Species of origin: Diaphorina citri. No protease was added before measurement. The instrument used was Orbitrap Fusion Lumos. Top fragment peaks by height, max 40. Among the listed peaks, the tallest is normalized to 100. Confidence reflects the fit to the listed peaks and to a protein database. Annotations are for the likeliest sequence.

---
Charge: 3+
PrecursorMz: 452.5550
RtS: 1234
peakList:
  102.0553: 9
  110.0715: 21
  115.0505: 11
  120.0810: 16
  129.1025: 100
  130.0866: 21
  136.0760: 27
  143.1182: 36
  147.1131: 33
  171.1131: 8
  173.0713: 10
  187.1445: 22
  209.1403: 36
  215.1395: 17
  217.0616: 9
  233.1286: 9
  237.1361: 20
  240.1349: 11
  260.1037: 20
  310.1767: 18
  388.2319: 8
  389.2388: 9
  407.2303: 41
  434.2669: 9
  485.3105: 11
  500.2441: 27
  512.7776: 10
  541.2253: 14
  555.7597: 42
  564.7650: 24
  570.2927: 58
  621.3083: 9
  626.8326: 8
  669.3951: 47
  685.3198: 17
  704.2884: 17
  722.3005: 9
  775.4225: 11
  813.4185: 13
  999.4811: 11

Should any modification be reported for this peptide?
None.

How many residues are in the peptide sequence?
The peptide is 12 residues long.

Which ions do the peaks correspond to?
y1 +K	147.1131
y2 +Y	310.1767
y3 +P	407.2303
y4 +Y	570.2927
y5 +D	685.3198
y6 +K	813.4185
y8 +GE	999.4811
y8^2	500.2441
y9^2 +E	564.7650
y10^2 +L	621.3083
b2 +GG	115.0505
y1-H2O	129.1025
y1-NH3	130.0866
y9-H2O^2	555.7597
internal-GL-CO	143.1182
internal-GL	171.1131
Imm-E	102.0553
Imm-Y	136.0760

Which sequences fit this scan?
GGLEGEKDYPYK
ID confidence: 99%

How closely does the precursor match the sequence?
From the calculated m/z, 452.5541, an error of +2.0 ppm follows.

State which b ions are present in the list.
b2.

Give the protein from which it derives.
Cysteine proteinase CG12163 (LOC103509189, A0A1S4EBS6), residues 123 to 134.